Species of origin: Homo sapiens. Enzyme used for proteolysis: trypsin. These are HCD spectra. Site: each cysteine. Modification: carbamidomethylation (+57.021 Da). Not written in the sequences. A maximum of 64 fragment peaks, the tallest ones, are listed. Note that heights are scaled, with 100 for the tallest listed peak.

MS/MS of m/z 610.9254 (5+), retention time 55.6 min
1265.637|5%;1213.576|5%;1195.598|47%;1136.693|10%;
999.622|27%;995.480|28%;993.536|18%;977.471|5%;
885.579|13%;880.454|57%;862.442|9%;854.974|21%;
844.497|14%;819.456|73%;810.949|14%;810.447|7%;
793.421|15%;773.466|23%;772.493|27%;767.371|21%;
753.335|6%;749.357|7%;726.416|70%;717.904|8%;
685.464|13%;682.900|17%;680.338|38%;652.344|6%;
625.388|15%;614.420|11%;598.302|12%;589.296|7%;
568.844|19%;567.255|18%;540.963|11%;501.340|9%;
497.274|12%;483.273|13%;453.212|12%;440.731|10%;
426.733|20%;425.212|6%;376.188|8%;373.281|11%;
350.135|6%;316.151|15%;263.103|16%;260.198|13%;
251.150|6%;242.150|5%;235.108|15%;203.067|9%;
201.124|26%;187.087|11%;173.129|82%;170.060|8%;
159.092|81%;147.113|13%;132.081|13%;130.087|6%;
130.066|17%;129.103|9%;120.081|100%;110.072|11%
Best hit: SLDLSHNLISDFAWSDLHNLSALQLLK
Est. probability: 0.99
Also possible: nothing close
Mods: none
Error: +1.1 ppm
Bonds covered: 21 of 26
Protein match: Immunoglobulin superfamily containing leucine-rich repeat protein (ISLR, O14498)
Residues: 102-128
Species: Homo sapiens
Order taken from the database: S1-L2, L4-N7, S10-D11
Fragment ions:
110.072  imm. H
120.081  imm. F
129.103  y1-H2O
130.087  y1-NH3
147.113  y1
159.092  imm. W
173.129  a2
201.124  b2
203.067  internal-SD
235.108  internal-DF-CO
242.150  internal-LQ
251.150  internal-LH
260.198  y2
263.103  internal-DF
316.151  b3
350.135  internal-SDF
373.281  y3
440.731  b8²⁺
453.212  internal-DLSH
497.274  b9²⁺
501.340  y4
568.844  y10²⁺
589.296  b11-H2O²⁺
598.302  b11²⁺
614.420  y5
625.388  y11²⁺
682.900  y12²⁺
685.464  y6
717.904  y13-NH3²⁺
726.416  y13²⁺
749.357  b7-H2O
767.371  b7
772.493  y7
810.447  y14-H2O²⁺
810.949  y14-NH3²⁺
819.456  y14²⁺
854.974  y15²⁺
862.442  b8-H2O
880.454  b8
885.579  y8
993.536  b9
999.622  y9
1195.598  b11